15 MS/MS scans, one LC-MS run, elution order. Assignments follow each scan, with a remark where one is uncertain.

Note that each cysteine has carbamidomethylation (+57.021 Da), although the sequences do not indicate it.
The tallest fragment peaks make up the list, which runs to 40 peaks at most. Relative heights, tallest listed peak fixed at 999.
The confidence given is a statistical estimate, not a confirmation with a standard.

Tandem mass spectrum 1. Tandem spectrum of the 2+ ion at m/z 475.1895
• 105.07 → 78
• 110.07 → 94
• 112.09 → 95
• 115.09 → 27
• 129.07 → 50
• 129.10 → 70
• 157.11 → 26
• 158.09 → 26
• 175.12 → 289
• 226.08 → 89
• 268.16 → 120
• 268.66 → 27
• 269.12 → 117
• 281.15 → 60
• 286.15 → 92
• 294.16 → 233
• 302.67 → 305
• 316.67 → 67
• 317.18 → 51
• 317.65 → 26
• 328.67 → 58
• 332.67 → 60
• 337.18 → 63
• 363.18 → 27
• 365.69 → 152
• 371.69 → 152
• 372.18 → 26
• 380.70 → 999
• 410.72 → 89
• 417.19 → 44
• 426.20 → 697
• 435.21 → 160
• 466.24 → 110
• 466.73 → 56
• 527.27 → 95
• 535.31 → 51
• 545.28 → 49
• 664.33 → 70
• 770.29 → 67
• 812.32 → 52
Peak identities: 175.12 [y1], 535.31 [y4], 268.16 [y4(2+)], 157.11 [y1-18], 158.09 [y1-17], 302.67 [y5-98(2+)], 426.20 [p-98(2+)], 112.09 [R-17 immonium]
Proposed peptide: SCS(+79.97)FGRR (prob. 0.50) / S(+79.97)CSFGRR (prob. 0.05)
The doubt is over which residue is modified.

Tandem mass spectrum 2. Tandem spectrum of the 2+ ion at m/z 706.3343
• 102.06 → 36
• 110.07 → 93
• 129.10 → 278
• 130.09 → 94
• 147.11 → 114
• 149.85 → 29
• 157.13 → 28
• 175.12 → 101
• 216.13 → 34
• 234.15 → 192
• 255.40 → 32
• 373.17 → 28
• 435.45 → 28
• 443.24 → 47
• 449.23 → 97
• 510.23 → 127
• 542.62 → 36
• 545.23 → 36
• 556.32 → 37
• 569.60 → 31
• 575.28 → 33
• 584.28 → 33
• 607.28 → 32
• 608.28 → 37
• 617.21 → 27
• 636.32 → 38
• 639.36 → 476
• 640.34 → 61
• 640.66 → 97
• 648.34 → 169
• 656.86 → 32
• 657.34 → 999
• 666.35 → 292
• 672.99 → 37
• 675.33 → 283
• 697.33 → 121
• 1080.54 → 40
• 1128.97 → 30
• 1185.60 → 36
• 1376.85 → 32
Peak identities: 147.11 [y1], 234.15 [y2], 449.23 [y4], 675.33 [y6], 443.24 [b5], 556.32 [b6], 129.10 [y1-18], 130.09 [y1-17], 216.13 [y2-18], 639.36 [b7-98], 1080.54 [b11-98], 584.28 [b12-98(2+)], 657.34 [p-98(2+)], 697.33 [p-18(2+)], 102.06 [E immonium]
Proposed peptide: ASAGRLT(+79.97)PESQSK (prob. 0.95)
Theoretical neutral mass: 1410.6504 Da
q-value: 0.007

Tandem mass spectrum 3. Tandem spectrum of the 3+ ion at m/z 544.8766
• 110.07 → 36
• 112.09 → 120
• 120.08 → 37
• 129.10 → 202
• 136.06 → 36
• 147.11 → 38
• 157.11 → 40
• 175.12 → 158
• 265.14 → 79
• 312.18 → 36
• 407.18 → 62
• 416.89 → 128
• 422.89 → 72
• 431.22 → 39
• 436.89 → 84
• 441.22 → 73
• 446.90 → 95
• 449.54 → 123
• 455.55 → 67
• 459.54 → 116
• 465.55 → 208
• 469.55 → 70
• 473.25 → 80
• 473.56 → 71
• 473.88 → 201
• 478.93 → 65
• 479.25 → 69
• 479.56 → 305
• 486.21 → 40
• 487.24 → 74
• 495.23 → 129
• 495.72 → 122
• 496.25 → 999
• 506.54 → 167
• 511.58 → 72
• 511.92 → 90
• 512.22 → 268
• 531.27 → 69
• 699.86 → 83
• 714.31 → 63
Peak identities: none
Proposed peptide: none found

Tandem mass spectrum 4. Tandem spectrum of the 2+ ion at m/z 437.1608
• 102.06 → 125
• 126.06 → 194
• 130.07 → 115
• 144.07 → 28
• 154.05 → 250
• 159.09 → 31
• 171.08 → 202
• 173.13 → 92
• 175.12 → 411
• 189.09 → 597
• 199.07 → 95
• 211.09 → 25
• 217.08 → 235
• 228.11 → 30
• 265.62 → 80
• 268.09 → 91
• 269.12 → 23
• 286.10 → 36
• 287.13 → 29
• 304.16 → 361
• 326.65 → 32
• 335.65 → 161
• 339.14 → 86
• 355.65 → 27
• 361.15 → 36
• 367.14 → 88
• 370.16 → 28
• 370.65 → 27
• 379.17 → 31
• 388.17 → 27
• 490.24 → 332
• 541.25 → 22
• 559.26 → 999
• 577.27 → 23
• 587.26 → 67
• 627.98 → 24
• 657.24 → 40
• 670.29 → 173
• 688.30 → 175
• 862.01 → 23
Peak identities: 175.12 [y1], 490.24 [y4], 657.24 [y5], 217.08 [b2], 559.26 [y5-98], 688.30 [y6-98], 199.07 [b2-18], 286.10 [b3-98], 189.09 [a2], 388.17 [p-98(2+)], 102.06 [E immonium]
Proposed peptide: SES(+79.97)SNNR (prob. 0.65)

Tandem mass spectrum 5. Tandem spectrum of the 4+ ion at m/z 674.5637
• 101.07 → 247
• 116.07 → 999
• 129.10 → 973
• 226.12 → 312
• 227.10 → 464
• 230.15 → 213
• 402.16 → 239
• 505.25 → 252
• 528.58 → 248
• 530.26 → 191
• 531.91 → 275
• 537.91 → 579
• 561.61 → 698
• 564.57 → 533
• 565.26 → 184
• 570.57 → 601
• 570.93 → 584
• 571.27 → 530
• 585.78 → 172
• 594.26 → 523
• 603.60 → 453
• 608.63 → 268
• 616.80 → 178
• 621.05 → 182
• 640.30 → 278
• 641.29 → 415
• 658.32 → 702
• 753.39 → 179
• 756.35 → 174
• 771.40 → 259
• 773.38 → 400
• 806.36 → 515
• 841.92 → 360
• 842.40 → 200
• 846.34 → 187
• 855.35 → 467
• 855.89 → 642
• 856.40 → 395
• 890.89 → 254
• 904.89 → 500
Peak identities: none
Proposed peptide: no reliable match

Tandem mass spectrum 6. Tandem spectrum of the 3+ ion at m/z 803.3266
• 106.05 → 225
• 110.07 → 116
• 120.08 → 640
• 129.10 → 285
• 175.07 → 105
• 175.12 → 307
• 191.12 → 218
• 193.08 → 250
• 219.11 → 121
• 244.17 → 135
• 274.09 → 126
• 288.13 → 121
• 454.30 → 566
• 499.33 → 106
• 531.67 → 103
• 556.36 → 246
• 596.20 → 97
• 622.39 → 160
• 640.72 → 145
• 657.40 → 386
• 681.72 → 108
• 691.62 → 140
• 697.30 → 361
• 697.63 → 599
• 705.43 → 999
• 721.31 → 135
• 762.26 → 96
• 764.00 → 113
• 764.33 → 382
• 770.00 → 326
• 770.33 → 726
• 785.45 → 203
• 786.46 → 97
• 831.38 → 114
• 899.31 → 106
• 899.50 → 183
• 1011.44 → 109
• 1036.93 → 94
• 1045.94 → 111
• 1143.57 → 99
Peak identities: none
Proposed peptide: no peptide assigned

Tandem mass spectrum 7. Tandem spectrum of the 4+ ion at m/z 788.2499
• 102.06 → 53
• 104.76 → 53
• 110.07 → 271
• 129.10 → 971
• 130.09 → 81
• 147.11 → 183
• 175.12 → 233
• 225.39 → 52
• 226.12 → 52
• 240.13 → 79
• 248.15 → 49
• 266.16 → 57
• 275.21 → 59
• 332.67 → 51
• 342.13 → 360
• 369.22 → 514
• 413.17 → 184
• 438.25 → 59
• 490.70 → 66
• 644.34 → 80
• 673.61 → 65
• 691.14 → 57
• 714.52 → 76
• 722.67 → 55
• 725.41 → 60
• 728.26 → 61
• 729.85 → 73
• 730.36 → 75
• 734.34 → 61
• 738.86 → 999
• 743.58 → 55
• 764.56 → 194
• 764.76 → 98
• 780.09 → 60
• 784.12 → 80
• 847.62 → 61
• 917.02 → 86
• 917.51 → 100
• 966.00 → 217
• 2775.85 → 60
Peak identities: none
Proposed peptide: no peptide assigned

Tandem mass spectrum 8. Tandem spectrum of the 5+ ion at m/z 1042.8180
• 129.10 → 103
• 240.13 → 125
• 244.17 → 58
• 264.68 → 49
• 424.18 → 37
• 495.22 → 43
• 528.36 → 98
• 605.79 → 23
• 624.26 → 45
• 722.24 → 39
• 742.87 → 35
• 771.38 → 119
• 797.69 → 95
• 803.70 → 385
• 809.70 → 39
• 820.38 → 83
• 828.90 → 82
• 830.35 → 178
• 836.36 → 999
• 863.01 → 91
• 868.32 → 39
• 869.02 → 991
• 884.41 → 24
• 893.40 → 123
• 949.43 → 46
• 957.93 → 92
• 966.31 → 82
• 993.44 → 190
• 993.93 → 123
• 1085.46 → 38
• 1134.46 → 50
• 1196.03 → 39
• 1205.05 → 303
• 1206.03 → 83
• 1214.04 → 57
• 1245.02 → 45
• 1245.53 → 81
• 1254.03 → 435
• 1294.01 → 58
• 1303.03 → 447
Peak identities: none
Proposed peptide: no confident match

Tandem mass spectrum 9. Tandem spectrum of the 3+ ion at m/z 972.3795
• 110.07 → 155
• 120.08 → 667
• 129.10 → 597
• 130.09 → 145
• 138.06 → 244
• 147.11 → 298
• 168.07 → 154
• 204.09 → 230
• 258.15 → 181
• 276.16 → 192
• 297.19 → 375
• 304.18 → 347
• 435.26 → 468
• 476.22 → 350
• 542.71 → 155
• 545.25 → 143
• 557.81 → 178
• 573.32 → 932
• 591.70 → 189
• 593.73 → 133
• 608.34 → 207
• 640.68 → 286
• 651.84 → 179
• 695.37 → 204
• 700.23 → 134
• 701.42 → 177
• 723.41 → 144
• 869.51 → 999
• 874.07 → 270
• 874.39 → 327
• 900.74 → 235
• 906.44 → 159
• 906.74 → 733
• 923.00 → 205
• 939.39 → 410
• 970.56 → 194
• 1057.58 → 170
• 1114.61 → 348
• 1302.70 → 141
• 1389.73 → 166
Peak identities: none
Proposed peptide: unassigned

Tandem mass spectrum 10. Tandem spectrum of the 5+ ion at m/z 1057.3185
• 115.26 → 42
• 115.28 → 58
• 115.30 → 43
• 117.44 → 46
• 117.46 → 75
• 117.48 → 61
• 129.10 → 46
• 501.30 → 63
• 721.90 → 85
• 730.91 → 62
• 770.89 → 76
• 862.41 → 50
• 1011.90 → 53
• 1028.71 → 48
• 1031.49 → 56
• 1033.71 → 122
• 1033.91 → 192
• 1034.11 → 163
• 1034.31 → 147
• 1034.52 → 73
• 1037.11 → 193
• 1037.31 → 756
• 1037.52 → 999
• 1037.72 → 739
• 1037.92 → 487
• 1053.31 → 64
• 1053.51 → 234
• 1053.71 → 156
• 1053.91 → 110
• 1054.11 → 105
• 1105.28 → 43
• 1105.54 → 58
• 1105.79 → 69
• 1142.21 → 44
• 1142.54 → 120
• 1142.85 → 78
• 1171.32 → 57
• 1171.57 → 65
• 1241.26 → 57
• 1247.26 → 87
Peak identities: none
Proposed peptide: none found

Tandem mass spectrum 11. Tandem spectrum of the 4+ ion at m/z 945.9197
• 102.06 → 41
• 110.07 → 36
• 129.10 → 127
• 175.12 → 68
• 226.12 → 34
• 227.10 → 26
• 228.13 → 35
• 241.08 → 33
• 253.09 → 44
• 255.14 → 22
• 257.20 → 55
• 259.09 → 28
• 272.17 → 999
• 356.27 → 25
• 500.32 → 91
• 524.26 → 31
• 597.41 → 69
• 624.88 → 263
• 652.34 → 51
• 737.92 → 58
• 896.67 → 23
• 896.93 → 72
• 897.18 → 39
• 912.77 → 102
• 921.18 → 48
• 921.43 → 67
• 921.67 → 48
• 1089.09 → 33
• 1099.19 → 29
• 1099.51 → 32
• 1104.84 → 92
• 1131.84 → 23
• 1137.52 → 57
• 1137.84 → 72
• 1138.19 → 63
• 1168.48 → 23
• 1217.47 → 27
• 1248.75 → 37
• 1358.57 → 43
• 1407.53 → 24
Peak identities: none
Proposed peptide: unknown

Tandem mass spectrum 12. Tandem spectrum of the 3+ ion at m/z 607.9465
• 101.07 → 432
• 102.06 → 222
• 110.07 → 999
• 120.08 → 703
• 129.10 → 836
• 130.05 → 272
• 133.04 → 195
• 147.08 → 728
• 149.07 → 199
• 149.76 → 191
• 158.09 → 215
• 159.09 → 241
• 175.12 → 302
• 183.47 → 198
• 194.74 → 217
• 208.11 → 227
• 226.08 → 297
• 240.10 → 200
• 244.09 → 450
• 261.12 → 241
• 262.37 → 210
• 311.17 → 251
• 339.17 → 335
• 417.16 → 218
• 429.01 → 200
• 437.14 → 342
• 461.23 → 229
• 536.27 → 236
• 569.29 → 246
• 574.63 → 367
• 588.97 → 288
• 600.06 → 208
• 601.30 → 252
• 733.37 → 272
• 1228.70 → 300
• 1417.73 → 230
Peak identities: none
Proposed peptide: none found

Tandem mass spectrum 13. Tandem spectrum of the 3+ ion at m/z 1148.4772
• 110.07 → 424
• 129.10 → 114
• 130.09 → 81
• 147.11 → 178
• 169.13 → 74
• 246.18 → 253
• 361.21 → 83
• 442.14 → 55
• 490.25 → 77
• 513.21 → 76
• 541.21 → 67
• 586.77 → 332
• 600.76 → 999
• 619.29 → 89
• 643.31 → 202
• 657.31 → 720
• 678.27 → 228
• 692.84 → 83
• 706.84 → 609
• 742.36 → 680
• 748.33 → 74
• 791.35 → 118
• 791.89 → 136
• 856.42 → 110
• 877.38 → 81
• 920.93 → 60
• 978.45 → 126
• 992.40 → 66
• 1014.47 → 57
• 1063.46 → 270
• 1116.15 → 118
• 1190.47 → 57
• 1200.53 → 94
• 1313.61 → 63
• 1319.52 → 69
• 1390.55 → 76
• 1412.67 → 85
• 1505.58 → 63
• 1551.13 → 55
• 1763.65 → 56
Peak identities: none
Proposed peptide: no peptide assigned

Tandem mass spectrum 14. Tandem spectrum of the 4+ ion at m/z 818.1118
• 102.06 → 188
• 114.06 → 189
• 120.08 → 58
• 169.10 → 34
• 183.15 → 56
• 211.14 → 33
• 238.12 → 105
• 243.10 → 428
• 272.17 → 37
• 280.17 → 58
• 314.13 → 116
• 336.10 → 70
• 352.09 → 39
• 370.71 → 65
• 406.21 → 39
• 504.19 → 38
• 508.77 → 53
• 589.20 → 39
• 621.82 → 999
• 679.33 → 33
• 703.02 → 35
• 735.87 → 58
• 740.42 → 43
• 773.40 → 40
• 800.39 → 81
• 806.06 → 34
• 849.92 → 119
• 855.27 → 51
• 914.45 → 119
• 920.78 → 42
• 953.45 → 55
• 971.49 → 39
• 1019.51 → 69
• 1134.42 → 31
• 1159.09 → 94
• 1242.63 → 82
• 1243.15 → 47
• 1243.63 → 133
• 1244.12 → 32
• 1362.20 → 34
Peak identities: none
Proposed peptide: no peptide assigned

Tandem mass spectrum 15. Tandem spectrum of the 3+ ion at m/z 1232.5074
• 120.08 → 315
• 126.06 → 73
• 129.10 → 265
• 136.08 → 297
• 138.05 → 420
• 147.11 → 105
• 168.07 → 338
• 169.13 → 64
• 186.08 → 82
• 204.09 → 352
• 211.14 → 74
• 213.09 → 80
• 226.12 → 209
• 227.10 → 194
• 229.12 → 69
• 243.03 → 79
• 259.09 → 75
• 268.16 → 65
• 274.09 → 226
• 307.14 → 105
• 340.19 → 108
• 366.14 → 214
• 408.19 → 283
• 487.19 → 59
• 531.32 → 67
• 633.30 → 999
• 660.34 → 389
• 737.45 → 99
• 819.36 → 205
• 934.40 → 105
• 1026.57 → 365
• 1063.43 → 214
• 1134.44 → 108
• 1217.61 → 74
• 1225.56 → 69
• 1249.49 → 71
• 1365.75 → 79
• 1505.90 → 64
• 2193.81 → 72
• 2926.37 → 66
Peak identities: none
Proposed peptide: unidentified

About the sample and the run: Source organism: Homo sapiens. Conditions of this sample: health: multiple myeloma; strain: MM.1S; extract: phosphopeptide enrichment (Fe3+-IMAC). Protease for the digest: trypsin. Setup: Q Exactive Plus, HCD.